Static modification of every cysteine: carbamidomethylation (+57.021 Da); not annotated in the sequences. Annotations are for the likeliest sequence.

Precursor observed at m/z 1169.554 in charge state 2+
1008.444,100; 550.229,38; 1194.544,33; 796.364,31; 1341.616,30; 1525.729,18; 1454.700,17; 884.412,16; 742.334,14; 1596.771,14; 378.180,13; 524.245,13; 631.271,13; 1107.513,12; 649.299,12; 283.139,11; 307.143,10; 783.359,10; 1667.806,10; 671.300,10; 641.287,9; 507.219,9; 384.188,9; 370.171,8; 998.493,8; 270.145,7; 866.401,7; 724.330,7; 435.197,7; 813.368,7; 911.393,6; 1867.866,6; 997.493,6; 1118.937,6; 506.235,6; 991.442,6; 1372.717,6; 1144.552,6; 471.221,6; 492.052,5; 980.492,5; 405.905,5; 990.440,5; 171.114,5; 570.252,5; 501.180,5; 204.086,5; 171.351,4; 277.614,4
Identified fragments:
y2 307.143
y3 378.180
y5 550.229
y6 649.299
y7 796.364
y8 911.393
y9 1008.444
y10 1107.513
y11 1194.544
y12 1341.616
y13 1454.700
y14 1525.729
y15 1596.771
y16 1667.806
b3 270.145
b4 384.188
b5 471.221
b7 671.300
b8 742.334
b9 813.368
b10 884.412
b11 997.493
b12 1144.552
y9-H2O 990.440
b6-H2O 524.245
b8-H2O 724.330
b10-H2O 866.401
a2 171.114
PAN internal 283.139
PANS internal 370.171
PANSAE internal 570.252
PDFVGD internal 631.271
y9-H2O M+1 991.442
Assignment: TPANSAEAAALFSVPDFVGDACK (very strong)
Mods: only the fixed ones
Chemical formula: C102H156N26O35S
Calculated mass: 2337.0947 Da
Protein: Major vault protein (MVP, A0A671WGR6)
Species: Sparus aurata
Neutral mass: 2337.093 Da

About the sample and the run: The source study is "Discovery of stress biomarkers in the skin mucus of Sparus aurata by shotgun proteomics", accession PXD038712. This one is from Sparus aurata. The sample: material: skin mucus; treatment: hypoxia. Proteolysis was carried out with trypsin. Mass spectrometer: Q Exactive.